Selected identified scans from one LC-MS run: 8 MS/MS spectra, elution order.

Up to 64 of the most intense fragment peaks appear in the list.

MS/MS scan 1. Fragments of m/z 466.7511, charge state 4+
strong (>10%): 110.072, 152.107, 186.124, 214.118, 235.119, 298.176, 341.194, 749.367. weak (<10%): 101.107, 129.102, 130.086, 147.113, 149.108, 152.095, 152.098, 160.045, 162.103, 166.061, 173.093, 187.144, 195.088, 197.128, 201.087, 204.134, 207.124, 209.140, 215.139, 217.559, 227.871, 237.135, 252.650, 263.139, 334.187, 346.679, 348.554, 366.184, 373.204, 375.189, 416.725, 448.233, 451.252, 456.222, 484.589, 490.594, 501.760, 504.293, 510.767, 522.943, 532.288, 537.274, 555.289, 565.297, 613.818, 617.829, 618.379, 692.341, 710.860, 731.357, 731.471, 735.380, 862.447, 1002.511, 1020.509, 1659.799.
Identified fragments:
147.113	y1 +K
204.134	y2 +G
341.194	y3 +H
456.222	y4 +D
555.289	y5 +V
692.341	y6 +H
346.679	y6(2+)
749.367	y7 +G
375.189	y7(2+)
862.447	y8 +I
510.767	y10(2+) +GT
735.380	y14(2+)
490.594	y14(3+)
522.943	y15(3+) +P
298.176	b2 +TK[Crotonyl]
532.288	b4 +PH
373.204	b6(2+) +VN
451.252	b8(2+) +VG
129.102	y1-H2O
130.086	y1-NH3
186.124	y2-H2O
537.274	y5-H2O
731.357	y7-H2O
366.184	y7-H2O(2+)
1002.511	y10-H2O
501.760	y10-H2O(2+)
504.293	a4
334.187	int PHV
448.233	int PHVN
101.107	immonium K
110.072	immonium H
ID: TK[Crotonyl]PHVNVGTIGHVDHGK, probability 0.99
Protein: Elongation factor Tu (tufA, P0A6N3) | Location: 9-25 | Organism: Escherichia coli | Precursor neutral mass: 1862.975 Da

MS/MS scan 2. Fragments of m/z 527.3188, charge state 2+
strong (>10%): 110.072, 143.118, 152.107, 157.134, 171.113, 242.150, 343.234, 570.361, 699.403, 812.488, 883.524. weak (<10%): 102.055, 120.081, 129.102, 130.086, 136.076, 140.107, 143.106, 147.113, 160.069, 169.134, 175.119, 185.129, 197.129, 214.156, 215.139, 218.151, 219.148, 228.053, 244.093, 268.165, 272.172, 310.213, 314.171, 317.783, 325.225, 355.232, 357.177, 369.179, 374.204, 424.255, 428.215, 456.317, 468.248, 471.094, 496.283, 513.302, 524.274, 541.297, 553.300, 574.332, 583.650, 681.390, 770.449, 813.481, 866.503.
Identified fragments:
147.113	y1 +K
343.234	y2 +K[Crotonyl]
456.317	y3 +L
570.361	y4 +N
699.403	y5 +E
812.488	y6 +I
883.524	y7 +A
171.113	b2 +AV
242.150	b3 +A
355.232	b4 +I
129.102	y1-H2O
130.086	y1-NH3
325.225	y2-H2O
681.390	y5-H2O
866.503	y7-NH3
143.118	a2
214.156	a3
157.134	int AI-CO
185.129	int AI
244.093	int EN
310.213	int LK[Crotonyl]
314.171	int AIE
357.177	int IEN
424.255	int NLK[Crotonyl]
428.215	int AIEN
553.300	int ENLK[Crotonyl]
102.055	immonium E
ID: AVAIENLK[Crotonyl]K, probability 0.99
Protein: ATP-dependent 6-phosphofructokinase isozyme 1 (pfkA, P0A797) | Location: 84-92 | Organism: Escherichia coli | Precursor neutral mass: 1052.623 Da

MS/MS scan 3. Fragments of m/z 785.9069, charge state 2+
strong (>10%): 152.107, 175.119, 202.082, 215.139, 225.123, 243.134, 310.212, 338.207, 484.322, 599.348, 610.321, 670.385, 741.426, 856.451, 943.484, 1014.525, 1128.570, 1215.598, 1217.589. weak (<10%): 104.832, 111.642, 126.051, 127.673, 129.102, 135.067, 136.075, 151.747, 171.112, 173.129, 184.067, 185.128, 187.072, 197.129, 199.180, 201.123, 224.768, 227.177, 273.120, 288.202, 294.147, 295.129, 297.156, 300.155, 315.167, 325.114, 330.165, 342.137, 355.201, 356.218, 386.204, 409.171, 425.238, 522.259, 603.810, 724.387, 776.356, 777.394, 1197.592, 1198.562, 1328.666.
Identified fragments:
175.119	y1 +R
288.202	y2 +L
484.322	y3 +K[Crotonyl]
599.348	y4 +D
670.385	y5 +A
741.426	y6 +A
856.451	y7 +D
943.484	y8 +S
1014.525	y9 +A
1128.570	y10 +N
1215.598	y11 +S
1328.666	y12 +I
243.134	b2 +EL
356.218	b3 +I
1197.592	y11-H2O
1198.562	y11-NH3
225.123	b2-H2O
338.207	b3-H2O
425.238	b4-H2O
610.321	b6-H2O
215.139	a2
777.394	precursor-NH3(2+)
173.129	int IS-CO
187.072	int DA
199.180	int LI-CO
201.123	int IS
202.082	int SN
227.177	int LI
273.120	int SNA
297.156	int ISN-H2O
310.212	int K[Crotonyl]L
315.167	int ISN
386.204	int ISNA
ID: ELISNASDAADK[Crotonyl]LR, probability 0.99
Protein: Chaperone protein HtpG (htpG, P0A6Z5) | Location: 34-47 | Organism: Escherichia coli | Precursor neutral mass: 1569.799 Da

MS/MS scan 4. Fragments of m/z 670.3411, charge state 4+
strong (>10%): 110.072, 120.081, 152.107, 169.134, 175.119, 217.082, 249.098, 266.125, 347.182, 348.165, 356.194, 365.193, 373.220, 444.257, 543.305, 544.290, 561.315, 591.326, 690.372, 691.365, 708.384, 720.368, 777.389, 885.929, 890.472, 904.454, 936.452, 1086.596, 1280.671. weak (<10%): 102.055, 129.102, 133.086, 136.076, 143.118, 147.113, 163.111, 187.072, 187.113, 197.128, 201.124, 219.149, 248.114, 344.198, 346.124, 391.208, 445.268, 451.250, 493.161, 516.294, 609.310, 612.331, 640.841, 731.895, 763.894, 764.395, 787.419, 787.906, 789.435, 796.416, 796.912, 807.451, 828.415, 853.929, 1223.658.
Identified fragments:
175.119	y1 +R
373.220	y3 +PT
187.113	y3(2+)
444.257	y4 +A
591.326	y5 +F
720.368	y6 +E
777.389	y7 +G
890.472	y8 +L
1086.596	y9 +K[Crotonyl]
1223.658	y10 +H
612.331	y10(2+)
1280.671	y11 +G
640.841	y11(2+)
690.372	y12(2+) +V
763.894	y13(2+) +M[Oxidation]
828.415	y14(2+) +E
885.929	y15(2+) +D
936.452	y16(2+) +T
266.125	b2 +QH
365.193	b3 +V
561.315	b5 +PV
708.384	b6 +F
807.451	b7 +V
356.194	y3-NH3
731.895	y13-CH4SO(2+)
796.416	y14-CH4SO(2+)
853.929	y15-CH4SO(2+)
904.454	y16-CH4SO(2+)
248.114	b2-H2O
249.098	b2-NH3
347.182	b3-H2O
348.165	b3-NH3
543.305	b5-H2O
544.290	b5-NH3
789.435	b7-H2O
169.134	int VP-CO
187.072	int GE
197.128	int VP
201.124	int VT
217.082	int TD
344.198	int PVF
346.124	int TDE
391.208	int GHK[Crotonyl]
493.161	int TDEM[Oxidation]
102.055	immonium E
110.072	immonium H
120.081	immonium F
764.395	y13(2+) M+1
796.912	y14-CH4SO(2+) M+1
ID: QHVPVFVTDEM[Oxidation]VGHK[Crotonyl]LGEFAPTR, probability 0.99
Protein: Small ribosomal subunit protein uS19 (rpsS, P0A7U5) | Location: 56-78 | Organism: Escherichia coli | Precursor neutral mass: 2677.335 Da

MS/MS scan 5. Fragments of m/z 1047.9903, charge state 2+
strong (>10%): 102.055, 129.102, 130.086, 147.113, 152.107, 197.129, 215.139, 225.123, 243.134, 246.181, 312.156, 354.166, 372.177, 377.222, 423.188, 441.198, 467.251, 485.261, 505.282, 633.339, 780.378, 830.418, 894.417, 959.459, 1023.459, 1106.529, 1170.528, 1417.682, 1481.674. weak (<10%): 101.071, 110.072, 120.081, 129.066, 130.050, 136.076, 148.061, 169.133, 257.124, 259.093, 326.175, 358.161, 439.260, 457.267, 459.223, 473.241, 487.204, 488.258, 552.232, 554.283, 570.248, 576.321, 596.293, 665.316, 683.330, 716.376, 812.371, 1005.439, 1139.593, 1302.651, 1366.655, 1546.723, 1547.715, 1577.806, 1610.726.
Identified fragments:
147.113	y1 +K
246.181	y2 +V
377.222	y3 +M
505.282	y4 +Q
576.321	y5 +A
633.339	y6 +G
780.378	y7 +M[Oxidation]
894.417	y8 +N
1023.459	y9 +E
1170.528	y10 +F
1366.655	y11 +K[Crotonyl]
1481.674	y12 +D
1610.726	y13 +E
243.134	b2 +EI
372.177	b3 +E
485.261	b4 +L
129.102	y1-H2O
130.086	y1-NH3
488.258	y4-NH3
716.376	y7-CH4SO
830.418	y8-CH4SO
959.459	y9-CH4SO
1106.529	y10-CH4SO
1302.651	y11-CH4SO
1417.682	y12-CH4SO
1546.723	y13-CH4SO
225.123	b2-H2O
354.166	b3-H2O
467.251	b4-H2O
596.293	b5-H2O
102.055	a1
215.139	a2
457.267	a4
129.066	int GA
257.124	int GAQ
312.156	int DK[Crotonyl]
358.161	int LED
423.188	int EDK[Crotonyl]-H2O
441.198	int EDK[Crotonyl]
459.223	int DK[Crotonyl]F
473.241	int K[Crotonyl]FE
487.204	int ELED
554.283	int LEDK[Crotonyl]
101.071	immonium Q
120.081	immonium F
1547.715	y13-CH4SO M+1
ID: EIELEDK[Crotonyl]FENM[Oxidation]GAQMVK, probability 0.99
Protein: Chaperonin GroEL (groEL, P0A6F7) | Location: 59-75 | Organism: Escherichia coli | Precursor neutral mass: 2093.966 Da

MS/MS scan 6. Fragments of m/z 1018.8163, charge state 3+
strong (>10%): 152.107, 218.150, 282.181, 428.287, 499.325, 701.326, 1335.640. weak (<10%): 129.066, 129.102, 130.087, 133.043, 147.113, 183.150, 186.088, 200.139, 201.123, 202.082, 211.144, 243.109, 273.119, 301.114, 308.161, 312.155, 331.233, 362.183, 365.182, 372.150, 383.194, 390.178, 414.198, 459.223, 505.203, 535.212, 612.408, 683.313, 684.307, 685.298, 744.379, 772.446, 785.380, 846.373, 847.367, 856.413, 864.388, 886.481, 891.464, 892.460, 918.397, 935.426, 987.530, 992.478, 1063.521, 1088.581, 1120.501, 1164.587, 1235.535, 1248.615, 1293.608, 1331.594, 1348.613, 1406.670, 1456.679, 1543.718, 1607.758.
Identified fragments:
147.113	y1 +K
218.150	y2 +A
331.233	y3 +L
428.287	y4 +P
499.325	y5 +A
612.408	y6 +L
772.446	y7 +C[Carbamidomethyl]
886.481	y8 +N
987.530	y9 +T
1088.581	y10 +T
1248.615	y11 +C[Carbamidomethyl]
1335.640	y12 +S
1406.670	y13 +A
1607.758	y15 +SN
129.066	b2 +GA
243.109	b3 +N
390.178	b4 +F
505.203	b5 +D
701.326	b6 +K[Crotonyl]
864.388	b7 +Y
935.426	b8 +A
1120.501	b10 +GQ
1235.535	b11 +D
1348.613	b12 +I
129.102	y1-H2O
130.087	y1-NH3
200.139	y2-H2O
201.123	y2-NH3
683.313	b6-H2O
684.307	b6-NH3
846.373	b7-H2O
847.367	b7-NH3
918.397	b8-NH3
1331.594	b12-NH3
362.183	a4
183.150	int PL-CO
186.088	int AN
202.082	int SN
211.144	int PL
273.119	int SNA
282.181	int LAP
301.114	int GQD
312.155	int DK[Crotonyl]
372.150	int AGQD
414.198	int GQDI
459.223	int FDK[Crotonyl]
133.043	immonium C(cam)
ID: GANFDK[Crotonyl]YAGQDIVSNASC[Carbamidomethyl]TTNC[Carbamidomethyl]LAPLAK, probability 0.99
Protein: Glyceraldehyde-3-phosphate dehydrogenase A (gapA, P0A9B4) | Location: 133-160 | Organism: Escherichia coli | Precursor neutral mass: 3053.427 Da

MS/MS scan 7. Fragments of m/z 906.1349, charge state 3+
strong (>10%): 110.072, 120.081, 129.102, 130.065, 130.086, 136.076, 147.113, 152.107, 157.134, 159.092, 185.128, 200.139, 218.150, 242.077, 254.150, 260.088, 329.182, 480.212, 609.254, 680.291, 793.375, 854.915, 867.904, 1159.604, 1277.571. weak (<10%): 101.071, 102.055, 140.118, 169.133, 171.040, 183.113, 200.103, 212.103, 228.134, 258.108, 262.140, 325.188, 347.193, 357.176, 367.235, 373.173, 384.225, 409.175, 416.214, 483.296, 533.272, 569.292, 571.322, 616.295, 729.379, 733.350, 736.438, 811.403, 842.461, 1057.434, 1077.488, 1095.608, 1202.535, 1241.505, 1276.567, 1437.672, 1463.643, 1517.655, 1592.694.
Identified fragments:
147.113	y1 +K
262.140	y2 +D
409.175	y3 +M[Oxidation]
480.212	y4 +A
609.254	y5 +E
680.291	y6 +A
793.375	y7 +I
1159.604	y10 +GK[Crotonyl]L
185.128	b2 +AI
384.225	b4 +AQ
483.296	b5 +V
129.102	y1-H2O
130.086	y1-NH3
416.214	y4-CH4SO
616.295	y6-CH4SO
729.379	y7-CH4SO
842.461	y8-CH4SO
1095.608	y10-CH4SO
736.438	b8-H2O
157.134	a2
367.235	int GK[Crotonyl]L
101.071	immonium Q
102.055	immonium E
ID: AIAQVGTISANSDETVGK[Crotonyl]LIAEAM[Oxidation]DK, probability 0.90
Protein: Chaperonin GroEL (groEL, P0A6F7) | Location: 143-168 | Organism: Escherichia coli | Precursor neutral mass: 2715.383 Da

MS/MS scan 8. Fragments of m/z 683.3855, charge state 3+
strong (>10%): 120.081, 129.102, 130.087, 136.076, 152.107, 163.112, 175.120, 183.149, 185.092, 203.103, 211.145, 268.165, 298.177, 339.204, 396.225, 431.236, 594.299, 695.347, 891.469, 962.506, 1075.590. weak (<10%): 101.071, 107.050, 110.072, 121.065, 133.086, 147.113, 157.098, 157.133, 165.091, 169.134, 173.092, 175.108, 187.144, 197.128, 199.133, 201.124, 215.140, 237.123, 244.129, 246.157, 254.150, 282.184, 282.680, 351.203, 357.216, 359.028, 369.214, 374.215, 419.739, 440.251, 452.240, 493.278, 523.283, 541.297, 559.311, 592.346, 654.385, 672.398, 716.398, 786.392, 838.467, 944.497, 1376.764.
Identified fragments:
175.120	y1 +R
246.157	y2 +A
374.215	y4 +GA
431.236	y5 +G
594.299	y6 +Y
695.347	y7 +T
891.469	y8 +K[Crotonyl]
962.506	y9 +A
1075.590	y10 +L
1376.764	y13 +TTV
203.103	b2 +TT
559.311	b6
672.398	b7 +I
944.497	y9-H2O
185.092	b2-H2O
298.177	b3-H2O
541.297	b6-H2O
654.385	b7-H2O
175.108	a2
173.092	int TA
187.144	int TL-CO
197.128	int TL-H2O
201.124	int TV
215.140	int TL
244.129	int TAA
268.165	int AK[Crotonyl]
351.203	int AK[Crotonyl]T-H2O
357.216	int LTAA
369.214	int AK[Crotonyl]T
136.076	immonium Y
ID: TTLTAAITTVLAK[Crotonyl]TYGGAAR, probability 0.99
Protein: Elongation factor Tu (tufA, P0A6N3) | Location: 26-45 | Organism: Escherichia coli | Precursor neutral mass: 2047.135 Da

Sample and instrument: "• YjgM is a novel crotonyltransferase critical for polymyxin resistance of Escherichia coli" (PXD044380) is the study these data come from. The sample under study is from Escherichia coli. Sample conditions: material: whole-cell protein; genotype: wild type; extract: crotonyl-lysine peptide enrichment. Protein cleavage by trypsin. Fragmentation by HCD; spectra measured on Q Exactive.